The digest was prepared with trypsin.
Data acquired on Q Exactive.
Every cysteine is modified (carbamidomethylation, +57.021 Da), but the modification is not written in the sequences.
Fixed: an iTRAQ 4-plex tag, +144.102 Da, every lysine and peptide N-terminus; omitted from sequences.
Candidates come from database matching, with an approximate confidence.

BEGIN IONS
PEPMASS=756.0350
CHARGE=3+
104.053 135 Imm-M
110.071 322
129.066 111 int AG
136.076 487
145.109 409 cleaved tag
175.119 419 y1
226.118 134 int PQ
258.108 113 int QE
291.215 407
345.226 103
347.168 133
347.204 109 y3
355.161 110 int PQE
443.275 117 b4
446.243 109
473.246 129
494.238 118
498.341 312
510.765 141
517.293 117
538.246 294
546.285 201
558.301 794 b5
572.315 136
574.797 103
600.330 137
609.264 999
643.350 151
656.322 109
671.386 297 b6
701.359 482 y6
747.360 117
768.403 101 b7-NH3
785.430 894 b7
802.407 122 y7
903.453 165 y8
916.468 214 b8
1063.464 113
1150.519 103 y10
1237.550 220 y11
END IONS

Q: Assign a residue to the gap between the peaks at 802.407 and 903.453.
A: Delta = 101.046; match: threonine (T) (residue mass 101.048).

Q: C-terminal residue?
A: The residue is arginine (R).

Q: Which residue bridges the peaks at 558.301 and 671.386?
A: The observed gap, 113.085, agrees with the residue mass of leucine or isoleucine (L/I), 113.084.

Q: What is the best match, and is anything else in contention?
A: VAGADINMLSSCTTPQEATR, 99%

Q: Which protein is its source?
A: Trifunctional enzyme subunit alpha, mitochondrial (Hadha, Q8BMS1), residues 99 to 118.

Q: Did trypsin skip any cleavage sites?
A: None.

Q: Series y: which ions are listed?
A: y1, y3, y6, y7, y8, y10 and y11.

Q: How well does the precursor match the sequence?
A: A theoretical m/z of 756.0356 puts the error at -0.9 ppm.